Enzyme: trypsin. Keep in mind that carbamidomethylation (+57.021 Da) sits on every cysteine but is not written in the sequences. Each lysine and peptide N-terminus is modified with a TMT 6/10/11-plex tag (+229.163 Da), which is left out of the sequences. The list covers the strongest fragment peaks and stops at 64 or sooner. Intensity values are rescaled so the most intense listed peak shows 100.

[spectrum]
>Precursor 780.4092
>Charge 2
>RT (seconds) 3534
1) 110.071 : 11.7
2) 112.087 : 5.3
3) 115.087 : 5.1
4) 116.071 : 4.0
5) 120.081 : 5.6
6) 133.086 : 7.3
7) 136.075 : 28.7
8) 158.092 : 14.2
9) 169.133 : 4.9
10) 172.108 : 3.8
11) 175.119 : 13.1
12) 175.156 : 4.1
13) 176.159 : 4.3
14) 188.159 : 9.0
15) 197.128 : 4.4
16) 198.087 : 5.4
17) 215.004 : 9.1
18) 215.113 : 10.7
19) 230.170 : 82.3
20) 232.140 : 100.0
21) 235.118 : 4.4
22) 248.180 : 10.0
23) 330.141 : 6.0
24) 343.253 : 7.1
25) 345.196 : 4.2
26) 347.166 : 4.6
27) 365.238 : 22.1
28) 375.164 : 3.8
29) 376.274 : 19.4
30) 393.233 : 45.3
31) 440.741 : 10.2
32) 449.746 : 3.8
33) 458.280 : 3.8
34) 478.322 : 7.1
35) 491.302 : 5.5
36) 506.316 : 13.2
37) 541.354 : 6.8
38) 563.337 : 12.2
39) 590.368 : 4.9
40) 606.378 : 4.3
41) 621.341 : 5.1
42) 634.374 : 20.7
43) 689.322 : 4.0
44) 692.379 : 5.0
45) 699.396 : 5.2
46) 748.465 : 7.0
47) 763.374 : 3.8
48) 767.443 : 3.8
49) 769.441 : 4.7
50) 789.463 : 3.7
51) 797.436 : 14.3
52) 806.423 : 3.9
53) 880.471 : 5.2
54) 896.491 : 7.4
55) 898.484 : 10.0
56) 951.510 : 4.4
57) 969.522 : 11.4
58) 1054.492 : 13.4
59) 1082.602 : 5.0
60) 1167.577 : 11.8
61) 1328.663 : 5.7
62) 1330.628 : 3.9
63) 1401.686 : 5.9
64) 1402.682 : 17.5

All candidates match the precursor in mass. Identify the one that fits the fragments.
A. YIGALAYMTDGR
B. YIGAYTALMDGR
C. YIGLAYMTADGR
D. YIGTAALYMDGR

B fits best. The matched b and y ions number 10 for A, 15 for B, 9 for C and 10 for D.

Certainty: very high, 99%
Assignments: 232.140: y2; 230.170: tag ion; 393.233: b1; 136.075: imm(Y); 365.238: a1; 634.374: b4; 797.436: b5; 158.092: y1-NH3; 1054.492: y10; 506.316: b2; 175.119: y1; 563.337: b3; 1167.577: y11; 969.522: b7; 215.113: y2-NH3; 898.484: b6; 478.322: a2; 330.141: y3-NH3; 1328.663: b10; 112.087: imm(R-NH3); 880.471: b6-H2O; 1082.602: b8; 769.441: a5; 347.166: y3; 951.510: b7-H2O; 606.378: a4; 763.374: y7
Another precursor seems to contribute: LPTPEEYQTYVAQVDK, charge 3, m/z 780.42; its peaks: 376.274: y1; 491.302: y2; 541.354: b3; 590.368: y3; 767.443: b5; 789.463: y5; 896.491: b6